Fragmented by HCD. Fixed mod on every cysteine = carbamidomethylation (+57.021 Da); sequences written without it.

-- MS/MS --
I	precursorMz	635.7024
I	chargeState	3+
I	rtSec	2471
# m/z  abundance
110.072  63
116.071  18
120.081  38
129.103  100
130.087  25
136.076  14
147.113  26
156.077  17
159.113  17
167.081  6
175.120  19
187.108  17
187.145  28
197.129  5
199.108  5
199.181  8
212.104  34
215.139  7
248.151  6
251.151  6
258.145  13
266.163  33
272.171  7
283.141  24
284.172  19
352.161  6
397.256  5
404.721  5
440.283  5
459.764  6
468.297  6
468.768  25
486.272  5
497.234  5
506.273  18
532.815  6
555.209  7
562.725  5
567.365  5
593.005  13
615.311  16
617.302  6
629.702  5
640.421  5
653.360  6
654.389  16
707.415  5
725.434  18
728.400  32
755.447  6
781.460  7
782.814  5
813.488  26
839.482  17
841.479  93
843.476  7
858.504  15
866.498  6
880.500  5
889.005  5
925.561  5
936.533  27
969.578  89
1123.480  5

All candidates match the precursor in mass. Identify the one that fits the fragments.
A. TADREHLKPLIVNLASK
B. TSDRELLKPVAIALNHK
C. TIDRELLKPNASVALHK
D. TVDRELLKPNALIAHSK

It is C, TIDRELLKPNASVALHK.

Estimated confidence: firm
Peaks accounted for: imm. H (110.072); y1-H2O (129.103); y1-NH3 (130.087); y1 (147.113); SV-CO internal (159.113); SV internal (187.108); a2 (187.145); b2-H2O (197.129); PN internal (212.104); b2 (215.139); LH internal (251.151); ASV internal (258.145); y2-H2O (266.163); PNA internal (283.141); y2 (284.172); y3 (397.256); y9-H2O^2+ (459.764); y4 (468.297); y9^2+ (468.768); b4 (486.272); y10^2+ (532.815); y5 (567.365); b5 (615.311); parent-H2O^3+ (629.702); y6 (654.389); y7-H2O (707.415); y7 (725.434); b6 (728.400); a7 (813.488); y8 (839.482); b7 (841.479); y9 (936.533); b8 (969.578)